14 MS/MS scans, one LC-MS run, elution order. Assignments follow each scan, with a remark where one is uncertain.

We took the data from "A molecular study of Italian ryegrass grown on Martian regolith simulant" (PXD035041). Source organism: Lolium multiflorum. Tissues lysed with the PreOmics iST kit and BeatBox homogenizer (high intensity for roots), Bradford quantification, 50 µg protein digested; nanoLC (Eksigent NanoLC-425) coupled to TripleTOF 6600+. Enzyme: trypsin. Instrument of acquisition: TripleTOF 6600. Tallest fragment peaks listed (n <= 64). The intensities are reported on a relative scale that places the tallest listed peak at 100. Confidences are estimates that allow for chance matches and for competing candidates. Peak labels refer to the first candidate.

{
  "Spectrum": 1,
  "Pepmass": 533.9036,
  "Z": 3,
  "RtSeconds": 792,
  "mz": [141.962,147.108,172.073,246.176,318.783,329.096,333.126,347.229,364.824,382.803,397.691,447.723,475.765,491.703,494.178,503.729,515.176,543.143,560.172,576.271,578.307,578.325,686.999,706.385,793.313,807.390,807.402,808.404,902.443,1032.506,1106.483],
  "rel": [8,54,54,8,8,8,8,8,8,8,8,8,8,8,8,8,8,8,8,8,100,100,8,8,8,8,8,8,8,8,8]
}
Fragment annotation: y1 = 147.108, b2 = 172.073, y2 = 246.176, y3 = 347.229, b6-H2O = 560.172, y11-H2O²⁺ = 576.271, y6 = 578.307, y7 = 706.385, y8 = 807.402, y8+i = 808.404
Top candidate: NGDGSM[+15.9949]SQTQSGSTVK
ID confidence: strong, 90%
Modified residues: oxidation on M6
From protein: Protease 1 (P15636)
Neutral mass: 1598.689 Da

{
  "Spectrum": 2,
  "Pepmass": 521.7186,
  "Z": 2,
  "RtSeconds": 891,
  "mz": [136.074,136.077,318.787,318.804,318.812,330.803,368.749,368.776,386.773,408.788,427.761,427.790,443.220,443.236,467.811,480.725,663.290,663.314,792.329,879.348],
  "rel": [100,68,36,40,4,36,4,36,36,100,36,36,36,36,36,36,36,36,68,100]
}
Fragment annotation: Imm-Y = 136.077, y4 = 443.236, y6 = 663.290, y7 = 792.329, y8 = 879.348
Top candidate: YSEGM[+31.9898]PGNR
ID confidence: strong, 90%
Modified residues: dioxidation on M5
Neutral mass: 1041.423 Da

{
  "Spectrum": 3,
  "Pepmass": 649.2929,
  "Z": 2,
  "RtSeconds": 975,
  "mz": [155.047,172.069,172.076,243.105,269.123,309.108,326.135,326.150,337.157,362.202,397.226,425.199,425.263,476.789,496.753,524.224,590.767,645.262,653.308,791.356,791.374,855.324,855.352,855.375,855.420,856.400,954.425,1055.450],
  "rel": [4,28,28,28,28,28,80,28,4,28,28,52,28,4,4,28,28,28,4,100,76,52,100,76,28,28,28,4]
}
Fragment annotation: b2-NH3 = 155.047, b2 = 172.069, b3 = 243.105, b4-H2O = 326.150, b5-H2O = 425.199, y4 = 524.224, y7-CH4SO = 791.356, y7 = 855.352, y8 = 954.425, y9 = 1055.450
Top candidate: GNATVPAM[+31.9898]EM[+15.9949]TK
ID confidence: very weak, 35%
Neutral mass: 1296.571 Da

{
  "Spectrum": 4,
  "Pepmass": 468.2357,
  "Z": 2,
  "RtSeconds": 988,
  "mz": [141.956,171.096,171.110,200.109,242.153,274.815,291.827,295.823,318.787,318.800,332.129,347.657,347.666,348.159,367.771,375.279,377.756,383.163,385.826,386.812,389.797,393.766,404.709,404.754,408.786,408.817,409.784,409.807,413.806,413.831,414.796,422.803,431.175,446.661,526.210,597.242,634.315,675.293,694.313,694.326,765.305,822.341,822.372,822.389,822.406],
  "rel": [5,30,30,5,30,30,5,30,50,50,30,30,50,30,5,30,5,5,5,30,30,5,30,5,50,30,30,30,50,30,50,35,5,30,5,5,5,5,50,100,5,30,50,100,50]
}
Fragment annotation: b2 = 171.110, b3 = 242.153, y6²⁺ = 347.666, y4 = 526.210, y5 = 597.242, y6 = 694.313, y8 = 822.372
Top candidate: IGAPAM[+31.9898]TSR
ID confidence: strong, 90%
Modified residues: dioxidation on M6
Neutral mass: 934.457 Da

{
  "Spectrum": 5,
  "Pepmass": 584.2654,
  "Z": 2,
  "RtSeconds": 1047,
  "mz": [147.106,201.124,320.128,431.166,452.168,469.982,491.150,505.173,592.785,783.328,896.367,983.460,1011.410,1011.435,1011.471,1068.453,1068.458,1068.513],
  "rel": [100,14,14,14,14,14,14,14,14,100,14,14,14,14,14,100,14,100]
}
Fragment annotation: y6 = 783.328, y7 = 896.367, y8 = 1011.435, y9 = 1068.453
Top candidate: VGDIM[+31.9898]TEENK
ID confidence: very weak, 35%
Neutral mass: 1166.516 Da

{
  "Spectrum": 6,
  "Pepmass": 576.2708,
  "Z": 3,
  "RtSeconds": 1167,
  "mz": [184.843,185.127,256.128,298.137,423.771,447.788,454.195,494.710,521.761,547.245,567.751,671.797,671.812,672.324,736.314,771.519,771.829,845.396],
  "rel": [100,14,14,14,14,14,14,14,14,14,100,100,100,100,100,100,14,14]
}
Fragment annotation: b3 = 256.128, internal-PAE = 298.137, y8²⁺ = 494.710, y14³⁺ = 547.245, y11²⁺ = 671.812, y11²⁺+i = 672.324, y12²⁺ = 736.314, y13²⁺ = 771.829
Top candidate: SPAEPTREESVYM[+31.9898]AK
ID confidence: very weak, 30%
Neutral mass: 1725.791 Da

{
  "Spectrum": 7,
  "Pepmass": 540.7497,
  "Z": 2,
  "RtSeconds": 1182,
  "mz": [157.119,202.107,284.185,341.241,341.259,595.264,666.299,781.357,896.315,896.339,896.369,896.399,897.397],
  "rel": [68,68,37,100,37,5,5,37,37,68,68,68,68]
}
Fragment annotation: y5 = 595.264, y6 = 666.299, y7 = 781.357, y8 = 896.369
Top candidate: AIDDAEGM[+31.9898]VK
ID confidence: very weak, 35%
Neutral mass: 1079.485 Da

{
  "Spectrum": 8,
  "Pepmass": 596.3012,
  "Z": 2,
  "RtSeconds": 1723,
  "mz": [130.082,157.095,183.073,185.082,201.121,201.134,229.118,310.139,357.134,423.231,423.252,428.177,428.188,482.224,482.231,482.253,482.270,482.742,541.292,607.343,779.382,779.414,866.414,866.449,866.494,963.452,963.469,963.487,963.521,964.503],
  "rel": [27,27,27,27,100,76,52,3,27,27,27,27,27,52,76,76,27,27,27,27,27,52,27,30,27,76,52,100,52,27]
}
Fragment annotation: y1-NH3 = 130.082, a2 = 201.121, b2 = 229.118, y2 = 310.139, internal-PSGD = 357.134, y3 = 423.231, internal-PSGDA = 428.177, y9²⁺ = 482.253, y5 = 607.343, y7 = 779.382, y8 = 866.414, y9 = 963.487, y9+i = 964.503
Top candidate: EVPSGDAILM[+31.9898]K
ID confidence: strong, 90%
Modified residues: dioxidation on M10
Neutral mass: 1190.588 Da

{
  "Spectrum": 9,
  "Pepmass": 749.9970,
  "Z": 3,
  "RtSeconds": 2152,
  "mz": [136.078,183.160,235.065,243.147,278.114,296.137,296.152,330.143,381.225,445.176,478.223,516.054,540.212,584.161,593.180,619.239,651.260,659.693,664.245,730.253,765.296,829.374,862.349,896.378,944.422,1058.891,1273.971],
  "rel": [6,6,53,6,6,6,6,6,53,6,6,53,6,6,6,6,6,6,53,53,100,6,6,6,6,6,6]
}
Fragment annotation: Imm-Y = 136.078, y5²⁺ = 330.143, b6-NH3 = 619.239, b7 = 765.296, y7 = 829.374, b8 = 862.349, y8 = 944.422
Top candidate: ATGEYNEPISQNDVADYAM[+31.9898]K
ID confidence: very weak, 30%
Neutral mass: 2246.969 Da

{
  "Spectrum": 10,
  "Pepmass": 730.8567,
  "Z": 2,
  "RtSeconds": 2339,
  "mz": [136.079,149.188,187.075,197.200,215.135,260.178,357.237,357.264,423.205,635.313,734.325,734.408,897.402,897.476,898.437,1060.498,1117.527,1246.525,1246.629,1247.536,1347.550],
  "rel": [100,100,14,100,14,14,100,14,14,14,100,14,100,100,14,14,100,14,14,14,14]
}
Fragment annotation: b2 = 215.135, y3 = 357.237, y5 = 635.313, y7 = 897.402, y8 = 1060.498, y9 = 1117.527, y10 = 1246.525, y10+i = 1247.536, y11 = 1347.550
Top candidate: LTEGYYVM[+31.9898]DPLK
ID confidence: weak, 40%
Neutral mass: 1459.699 Da

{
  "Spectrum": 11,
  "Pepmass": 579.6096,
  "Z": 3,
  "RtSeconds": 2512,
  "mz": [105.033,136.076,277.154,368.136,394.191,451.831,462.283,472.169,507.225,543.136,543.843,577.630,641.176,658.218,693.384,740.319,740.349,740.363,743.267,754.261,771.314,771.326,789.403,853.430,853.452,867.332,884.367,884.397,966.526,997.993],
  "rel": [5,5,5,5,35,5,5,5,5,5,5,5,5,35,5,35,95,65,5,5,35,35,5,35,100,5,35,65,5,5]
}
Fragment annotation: Imm-Y = 136.076, internal-IY = 277.154, internal-NGM[+31.9898]H = 472.169, b6 = 658.218, y6 = 740.349, b7 = 771.314, y7 = 853.430, b8 = 884.397, y8 = 966.526
Top candidate: DNGM[+31.9898]HALIIYDDLSK
ID confidence: very weak, 35%
Neutral mass: 1735.807 Da

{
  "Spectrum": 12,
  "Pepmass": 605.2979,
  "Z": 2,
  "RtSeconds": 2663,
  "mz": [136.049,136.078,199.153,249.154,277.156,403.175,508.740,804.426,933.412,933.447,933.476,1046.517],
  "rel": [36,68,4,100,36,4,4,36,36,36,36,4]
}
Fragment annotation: Imm-Y = 136.078, a2 = 249.154, b2 = 277.156, y6 = 804.426, y7 = 933.447, y8 = 1046.517
Top candidate: YLEM[+31.9898]FYALK
ID confidence: very weak, 35%
Neutral mass: 1208.581 Da

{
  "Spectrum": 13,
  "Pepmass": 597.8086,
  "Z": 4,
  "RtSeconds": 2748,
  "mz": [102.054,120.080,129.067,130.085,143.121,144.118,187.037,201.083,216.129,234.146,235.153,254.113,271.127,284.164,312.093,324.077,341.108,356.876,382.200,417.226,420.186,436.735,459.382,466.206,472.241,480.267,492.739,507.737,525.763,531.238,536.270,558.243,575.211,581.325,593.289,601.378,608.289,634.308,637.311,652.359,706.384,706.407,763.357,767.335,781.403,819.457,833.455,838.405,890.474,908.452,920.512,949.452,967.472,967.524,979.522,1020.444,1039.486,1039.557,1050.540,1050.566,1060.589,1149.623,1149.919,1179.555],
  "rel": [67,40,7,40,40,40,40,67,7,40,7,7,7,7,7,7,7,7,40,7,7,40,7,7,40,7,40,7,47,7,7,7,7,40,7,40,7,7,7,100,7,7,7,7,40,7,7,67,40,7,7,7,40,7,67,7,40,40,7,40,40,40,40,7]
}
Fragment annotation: Imm-E = 102.054, Imm-F = 120.080, internal-GA = 129.067, y1-NH3 = 130.085, a2 = 143.121, internal-AE = 201.083, y2-H2O = 216.129, y2 = 234.146, y2+i = 235.153, y7-H2O²⁺ = 382.200, y4 = 480.267, y5 = 581.325, prec-NH3⁴⁺ = 593.289, y6 = 652.359, b7 = 706.384, y7 = 781.403, b8 = 819.457, y8 = 838.405, b9 = 920.512, y9-H2O = 949.452, y9 = 967.472, b11-H2O = 1060.589, b12 = 1149.623
Top candidate: AVLVDHALTTGAAEAEGEATVFSK picked at isotope +1
ID confidence: strong, 90%
Modified residues: none
From protein: Phenylalanine ammonia-lyase (QYE76_023789, A0AAD8VSM0)
Neutral mass: 2387.205 Da (M+1 peak)

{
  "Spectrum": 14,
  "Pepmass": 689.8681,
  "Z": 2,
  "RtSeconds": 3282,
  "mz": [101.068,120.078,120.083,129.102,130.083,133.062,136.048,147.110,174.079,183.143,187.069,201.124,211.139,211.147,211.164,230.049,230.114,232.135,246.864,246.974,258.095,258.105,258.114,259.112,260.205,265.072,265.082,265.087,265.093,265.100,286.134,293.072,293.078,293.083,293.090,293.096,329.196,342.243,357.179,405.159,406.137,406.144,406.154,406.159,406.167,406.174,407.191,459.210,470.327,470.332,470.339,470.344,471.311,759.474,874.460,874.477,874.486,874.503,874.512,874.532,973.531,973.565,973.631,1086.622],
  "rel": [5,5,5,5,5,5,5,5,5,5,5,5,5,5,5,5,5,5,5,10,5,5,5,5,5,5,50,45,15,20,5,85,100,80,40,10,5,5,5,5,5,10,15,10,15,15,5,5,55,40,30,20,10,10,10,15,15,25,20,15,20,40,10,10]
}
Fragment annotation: Imm-F = 120.083, y1-H2O = 129.102, y1-NH3 = 130.083, a1 = 136.048, y1 = 147.110, internal-DAA = 258.105, y2 = 260.205, a2 = 265.087, internal-VDA = 286.134, b2 = 293.078, internal-VDAA = 357.179, b3 = 406.167, y4 = 470.332, y7 = 759.474, y8 = 874.503, y9 = 973.565, y10 = 1086.622
Top candidate: M[+31.9898]ELVDAAFPLLK
ID confidence: moderate, 80%
Neutral mass: 1377.722 Da